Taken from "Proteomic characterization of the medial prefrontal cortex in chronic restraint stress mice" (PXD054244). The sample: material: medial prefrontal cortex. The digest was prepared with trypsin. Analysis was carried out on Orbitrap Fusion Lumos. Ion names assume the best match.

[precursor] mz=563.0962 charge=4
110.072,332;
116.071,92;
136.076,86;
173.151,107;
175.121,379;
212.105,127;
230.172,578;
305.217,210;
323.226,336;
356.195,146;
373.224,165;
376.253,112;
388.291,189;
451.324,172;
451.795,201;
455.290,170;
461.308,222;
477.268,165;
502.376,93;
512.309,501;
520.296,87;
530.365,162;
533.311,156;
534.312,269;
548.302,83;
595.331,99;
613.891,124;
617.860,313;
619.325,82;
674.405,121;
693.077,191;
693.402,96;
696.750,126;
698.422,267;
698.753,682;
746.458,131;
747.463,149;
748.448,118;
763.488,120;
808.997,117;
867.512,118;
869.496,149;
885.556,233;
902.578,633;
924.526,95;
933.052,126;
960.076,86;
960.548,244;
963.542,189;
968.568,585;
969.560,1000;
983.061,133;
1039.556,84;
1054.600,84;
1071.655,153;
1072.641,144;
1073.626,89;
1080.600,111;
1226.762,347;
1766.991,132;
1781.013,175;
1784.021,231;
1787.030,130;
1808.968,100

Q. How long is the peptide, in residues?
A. It contains 12 residues.

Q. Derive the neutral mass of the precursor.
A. Neutral mass = 4 × (m/z − 1.00728) = 2248.356 Da.

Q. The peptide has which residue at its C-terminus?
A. The residue is arginine (R).

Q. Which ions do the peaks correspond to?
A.
ion	m/z
y1	175.121
y3	373.224
y5	902.578
y5^2	451.795
y8	1226.762
y8^2	613.891
b2	477.268
b3^2	455.290
b4^2	512.309
b6^2	617.860
b7^2	674.405
y3-NH3	356.195
y5-NH3	885.556
tag ion	305.217

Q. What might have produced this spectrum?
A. [TMTpro]-GDK[TMTpro]NPNIPK[TMTpro]PTR [0.99]

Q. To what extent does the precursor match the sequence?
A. The mass error is +3.7 ppm, as the calculated m/z is 563.0941.

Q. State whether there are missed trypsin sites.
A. No cut occurred after K3, so the count is 1.

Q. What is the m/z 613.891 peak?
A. At m/z 613.891: y8^2, corresponding to the last 8 residues (PNIPKPTR), charge 2+.